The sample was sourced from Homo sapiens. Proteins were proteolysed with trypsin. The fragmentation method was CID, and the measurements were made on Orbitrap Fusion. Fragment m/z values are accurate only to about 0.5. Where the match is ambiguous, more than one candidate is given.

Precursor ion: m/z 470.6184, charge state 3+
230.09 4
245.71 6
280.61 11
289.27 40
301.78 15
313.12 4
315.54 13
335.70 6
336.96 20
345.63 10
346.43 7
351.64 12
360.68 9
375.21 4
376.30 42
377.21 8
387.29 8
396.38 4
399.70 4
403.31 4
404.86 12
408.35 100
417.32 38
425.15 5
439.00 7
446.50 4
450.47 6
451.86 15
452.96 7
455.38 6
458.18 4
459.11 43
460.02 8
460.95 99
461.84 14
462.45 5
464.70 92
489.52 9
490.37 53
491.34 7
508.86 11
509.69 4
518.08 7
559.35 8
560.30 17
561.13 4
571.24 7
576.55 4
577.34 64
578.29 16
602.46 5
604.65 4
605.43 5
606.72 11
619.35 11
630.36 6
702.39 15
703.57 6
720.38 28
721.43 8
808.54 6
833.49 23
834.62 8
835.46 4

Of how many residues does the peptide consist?
Residues: 8.

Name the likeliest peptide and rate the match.
[TMT6plex]-FEITLSNK[TMT6plex]
Conf.: fairly high, 90%
Lower-ranked matches: none in contention

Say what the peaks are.
y3 2+ 289.27
y4 2+ 345.63
b4 2+ 360.68
y1 376.30
y5-H2O 2+ 387.29
y5 2+ 396.38
b5-H2O 2+ 408.35
b5 2+ 417.32
b6-H2O 2+ 451.86
b6 2+ 460.95
prec-H2O 3+ 464.70
y2 490.37
y2 isotope 491.34
y3-H2O 559.35
y3-NH3 560.30
y3-NH3 isotope 561.13
y3 577.34
y3 isotope 578.29
b3 619.35
b4-H2O 702.39
b4-H2O isotope 703.57
b4 720.38
b4 isotope 721.43
b5 833.49
b5 isotope 834.62

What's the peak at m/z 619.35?
Ion b3 is the peak at m/z 619.35: the first 3 residues (FEI), charge 1+.

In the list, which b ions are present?
b3, b4, b5 and b6.

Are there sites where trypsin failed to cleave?
It has none.

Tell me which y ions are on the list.
y1, y2, y3, y4 and y5.